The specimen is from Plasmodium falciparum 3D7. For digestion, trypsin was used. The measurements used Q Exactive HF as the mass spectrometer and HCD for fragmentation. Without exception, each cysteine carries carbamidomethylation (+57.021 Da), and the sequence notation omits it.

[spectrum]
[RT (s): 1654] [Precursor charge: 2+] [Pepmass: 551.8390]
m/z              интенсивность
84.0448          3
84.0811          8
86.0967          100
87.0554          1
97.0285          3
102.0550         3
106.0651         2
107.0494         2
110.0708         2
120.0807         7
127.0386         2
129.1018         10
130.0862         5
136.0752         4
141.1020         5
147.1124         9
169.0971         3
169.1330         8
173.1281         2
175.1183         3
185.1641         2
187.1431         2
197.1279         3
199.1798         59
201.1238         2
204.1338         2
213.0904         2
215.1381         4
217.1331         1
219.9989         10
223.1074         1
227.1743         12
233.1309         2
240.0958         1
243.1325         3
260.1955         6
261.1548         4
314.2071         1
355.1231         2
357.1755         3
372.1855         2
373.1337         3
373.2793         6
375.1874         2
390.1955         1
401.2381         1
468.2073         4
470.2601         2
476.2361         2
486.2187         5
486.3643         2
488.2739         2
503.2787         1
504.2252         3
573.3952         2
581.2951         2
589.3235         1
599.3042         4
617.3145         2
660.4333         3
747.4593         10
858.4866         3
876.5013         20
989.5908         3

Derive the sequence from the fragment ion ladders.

In neutral form, the 2+ precursor at m/z 551.8390 has a mass of 1101.663 Da.

y series, C-terminal end first, starting from the mass of water plus a proton (19.018):
y1 147.1124: +128.0946 = K
y2 260.1955: +113.0831 = L/I
y3 373.2793: +113.0838 = L/I
y4 486.3643: +113.0850 = L/I
y5 573.3952: +87.0309 = S
y6 660.4333: +87.0381 = S
y7 747.4593: +87.0260 = S
y8 876.5013: +129.0420 = E
y9 989.5908: +113.0895 = L/I
How far from the last y ion to MH+? 113.08 = L/I

For the b series, read from the N-terminus and start from a proton (1.007):
b2 227.1743: +226.1670 = a mass that would fit L/I + L/I
b? 617.3145: +390.1402 = residues left unassigned

The matched sequence, LIESSSLLLK, has a theoretical mass of 1101.665 Da. These steps cannot tell L from I.

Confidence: firm, 99%
Ions assigned: 147.1124 is y1+, 260.1955 is y2+, 373.2793 is y3+, 486.3643 is y4+, 573.3952 is y5+, 660.4333 is y6+, 747.4593 is y7+, 876.5013 is y8+, 989.5908 is y9+, 227.1743 is b2+, 617.3145 is b6+, 129.1018 is y1-H2O+, 130.0862 is y1-NH3+, 858.4866 is y8-H2O+, 599.3042 is b6-H2O+, 199.1798 is a2+, 173.1281 is int SL-CO, 201.1238 is int SL, 215.1381 is int IE-CO, 243.1325 is int IE, 314.2071 is int SLL, 375.1874 is int SSSL, 401.2381 is int SSLL, 84.0448 is imm. E-H2O, 84.0811 is imm. K-NH3, 86.0967 is imm. L/I, 102.0550 is imm. E